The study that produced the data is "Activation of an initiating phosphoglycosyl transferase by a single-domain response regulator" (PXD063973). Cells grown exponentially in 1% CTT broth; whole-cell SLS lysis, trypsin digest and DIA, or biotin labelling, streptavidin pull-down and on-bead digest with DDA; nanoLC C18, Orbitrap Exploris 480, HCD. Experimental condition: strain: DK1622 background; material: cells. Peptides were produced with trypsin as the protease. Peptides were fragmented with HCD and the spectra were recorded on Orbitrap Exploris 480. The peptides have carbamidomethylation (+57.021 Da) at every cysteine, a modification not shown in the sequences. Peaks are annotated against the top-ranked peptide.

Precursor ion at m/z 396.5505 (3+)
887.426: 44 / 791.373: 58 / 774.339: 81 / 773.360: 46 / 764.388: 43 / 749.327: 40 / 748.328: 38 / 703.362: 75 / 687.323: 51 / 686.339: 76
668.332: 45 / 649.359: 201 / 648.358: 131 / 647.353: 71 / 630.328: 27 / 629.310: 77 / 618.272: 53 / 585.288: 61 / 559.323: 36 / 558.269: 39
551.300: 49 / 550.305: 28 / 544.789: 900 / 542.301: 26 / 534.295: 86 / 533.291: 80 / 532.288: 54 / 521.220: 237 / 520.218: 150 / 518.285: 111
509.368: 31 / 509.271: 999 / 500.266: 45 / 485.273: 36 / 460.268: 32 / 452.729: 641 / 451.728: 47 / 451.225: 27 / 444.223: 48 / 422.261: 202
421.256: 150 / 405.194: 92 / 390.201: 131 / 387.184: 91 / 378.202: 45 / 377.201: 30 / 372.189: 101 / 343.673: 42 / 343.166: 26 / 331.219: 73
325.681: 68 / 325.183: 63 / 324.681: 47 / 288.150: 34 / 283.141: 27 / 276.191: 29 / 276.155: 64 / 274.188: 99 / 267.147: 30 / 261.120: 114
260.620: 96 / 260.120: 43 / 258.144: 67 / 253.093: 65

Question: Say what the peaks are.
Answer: 331.219 y2 +RR | 460.268 y3 +E | 288.150 y4 2+ +D | 791.373 y6 +SE | 452.729 y7 2+ +L | 509.271 y8 2+ +I | 544.789 y9 2+ +A | 558.269 y4-NH3 | 773.360 y6-H2O | 774.339 y6-NH3 | 387.184 y6-H2O 2+ | 887.426 y7-NH3 | 444.223 y7-NH3 2+ | 500.266 y8-H2O 2+

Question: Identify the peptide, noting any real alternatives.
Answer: {"VAILSEDERR": "99%"}

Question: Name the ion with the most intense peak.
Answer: At m/z 509.271: y8 2+, corresponding to the last 8 residues (ILSEDERR), charge 2+.

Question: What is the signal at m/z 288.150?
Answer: m/z 288.150 corresponds to y4 2+, i.e. the last 4 residues (DERR), charge 2+.